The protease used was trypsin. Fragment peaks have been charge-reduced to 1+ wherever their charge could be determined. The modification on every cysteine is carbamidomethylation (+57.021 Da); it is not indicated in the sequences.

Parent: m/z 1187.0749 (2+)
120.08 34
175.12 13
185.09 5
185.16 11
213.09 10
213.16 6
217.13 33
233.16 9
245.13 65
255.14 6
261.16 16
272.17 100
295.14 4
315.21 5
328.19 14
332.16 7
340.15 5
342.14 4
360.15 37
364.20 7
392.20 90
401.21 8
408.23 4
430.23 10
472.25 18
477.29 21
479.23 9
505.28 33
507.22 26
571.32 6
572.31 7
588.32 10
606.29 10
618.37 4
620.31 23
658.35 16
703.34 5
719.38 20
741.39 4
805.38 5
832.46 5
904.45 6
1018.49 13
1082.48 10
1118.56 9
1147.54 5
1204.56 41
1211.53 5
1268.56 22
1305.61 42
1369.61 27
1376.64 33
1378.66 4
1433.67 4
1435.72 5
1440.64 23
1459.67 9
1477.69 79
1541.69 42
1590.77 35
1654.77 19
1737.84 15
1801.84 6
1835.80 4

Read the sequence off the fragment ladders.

Charge 2+ and m/z 1187.0749 put the neutral mass of the precursor at 2372.135 Da.

y-ion series, C-terminus onward, starting at 19.018 (water plus a proton):
y1 175.12: +156.10 = R
y2 272.17: +97.05 = P
y3 401.21: +129.04 = E
y4 472.25: +71.04 = A
y5 571.32: +99.07 = V
y6 658.35: +87.03 = S
y? 1211.53: +553.18 = residues left unassigned
y? 1268.56: +57.03 = G
y? 1369.61: +101.05 = T
y? 1440.64: +71.03 = A
y? 1541.69: +101.05 = T
y? 1654.77: +113.08 = L/I
y? 1801.84: +147.07 = F
From the last y ion to the intact peptide (MH+): 571.30 = residues left unassigned

From the N-terminus, the b series, with one proton (1.007) as its origin:
b2 213.16: +212.15 = a gap, perhaps L/I + V
b3 328.19: +115.03 = D
b5 572.31: +244.12 = a gap, perhaps F + P, or L/I + M
b6 719.38: +147.07 = F
b7 832.46: +113.08 = L/I

So far the sequence reads <gap 212.15>D<gap 244.12>FLTATG<gap 553.18>SVAEPR, with masses in place of the unread parts. L is written for L/I.

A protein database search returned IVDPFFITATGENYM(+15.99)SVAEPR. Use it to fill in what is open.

The gap of 212.15 is IV, calculated 212.152.
The gap of 244.12 is PF, calculated 244.121.
The gap of 553.18 is ENYM(+15.99), calculated 553.184.
Its calculated mass is 2372.136 Da, and the precursor gives 2372.135.

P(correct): 0.99
Assigned peaks:
  175.12 y1
  272.17 y2
  401.21 y3
  472.25 y4
  571.32 y5
  658.35 y6
  1211.53 y10
  1268.56 y11
  1369.61 y12
  1440.64 y13
  1541.69 y14
  1654.77 y15
  1801.84 y16
  213.16 b2
  328.19 b3
  572.31 b5
  719.38 b6
  832.46 b7
  255.14 y2-NH3
  741.39 y7-CH4SO
  904.45 y8-CH4SO
  1018.49 y9-CH4SO
  1147.54 y10-CH4SO
  1204.56 y11-CH4SO
  1305.61 y12-CH4SO
  1376.64 y13-CH4SO
  1477.69 y14-CH4SO
  1590.77 y15-CH4SO
  1737.84 y16-CH4SO
  185.16 a2
  360.15 internal DPF
  392.20 internal PFF
  408.23 internal FFI
  505.28 internal PFFI
  507.22 internal DPFF
  120.08 immonium F